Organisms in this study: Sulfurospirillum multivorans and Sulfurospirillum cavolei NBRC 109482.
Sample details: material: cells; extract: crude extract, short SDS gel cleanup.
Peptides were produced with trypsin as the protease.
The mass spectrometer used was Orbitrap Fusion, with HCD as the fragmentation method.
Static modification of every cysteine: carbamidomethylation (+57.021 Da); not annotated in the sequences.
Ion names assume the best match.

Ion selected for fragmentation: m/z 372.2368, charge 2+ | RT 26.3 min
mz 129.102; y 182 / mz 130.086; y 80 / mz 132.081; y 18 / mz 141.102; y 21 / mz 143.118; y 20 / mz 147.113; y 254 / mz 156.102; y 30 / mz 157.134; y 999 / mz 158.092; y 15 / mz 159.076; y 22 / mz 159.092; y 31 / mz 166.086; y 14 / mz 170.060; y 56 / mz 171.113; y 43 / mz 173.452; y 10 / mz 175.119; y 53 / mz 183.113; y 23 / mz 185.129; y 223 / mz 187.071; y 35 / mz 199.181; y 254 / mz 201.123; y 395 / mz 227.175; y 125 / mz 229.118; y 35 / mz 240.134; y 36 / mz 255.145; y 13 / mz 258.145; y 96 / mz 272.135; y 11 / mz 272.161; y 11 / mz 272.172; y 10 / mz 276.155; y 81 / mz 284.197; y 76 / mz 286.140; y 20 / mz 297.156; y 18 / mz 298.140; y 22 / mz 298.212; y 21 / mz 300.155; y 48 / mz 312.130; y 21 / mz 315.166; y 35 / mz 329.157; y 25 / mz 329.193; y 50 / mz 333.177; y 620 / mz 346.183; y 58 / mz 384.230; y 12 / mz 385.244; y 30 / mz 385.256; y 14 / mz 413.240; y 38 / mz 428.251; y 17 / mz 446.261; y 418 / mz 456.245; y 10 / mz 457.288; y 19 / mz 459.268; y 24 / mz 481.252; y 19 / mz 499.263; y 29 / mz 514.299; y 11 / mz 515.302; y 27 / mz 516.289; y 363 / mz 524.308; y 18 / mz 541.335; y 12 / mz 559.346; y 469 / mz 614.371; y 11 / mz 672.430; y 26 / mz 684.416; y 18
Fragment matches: 129.10 = y1-H2O | 130.09 = y1-NH3 | 143.12 = int(IG-CO) | 147.11 = y1 | 157.13 = a2 | 159.08 = int(GE-CO) | 171.11 = int(IG) | 185.13 = b2 | 187.07 = int(GE) | 199.18 = int(II-CO) | 227.18 = int(II) | 258.15 = y2-H2O | 276.16 = y2 | 284.20 = int(IIG) | 298.21 = b3 | 300.16 = int(IGE) | 315.17 = y3-H2O | 333.18 = y3 | 413.24 = int(IIGE) | 428.25 = y4-H2O | 446.26 = y4 | 541.34 = y5-H2O | 559.35 = y5 | 672.43 = y6
Putative peptide: AIIIGEK
Confidence: confident
Could also be: none in contention
Mods: none; Monoisotopic mass: 742.4589 Da; Protein: Carboxy-terminal-processing protease (prc2, A0AA86DYI4); Neutral mass: 742.459 Da; Stretches of unproven order: none
Probably mixed in: DIGLGNR [z=2] - 175.12 = y1 | 229.12 = b2 | 286.14 = b3 | 346.18 = y3 | 456.25 = b5 | 459.27 = y4 | 516.29 = y5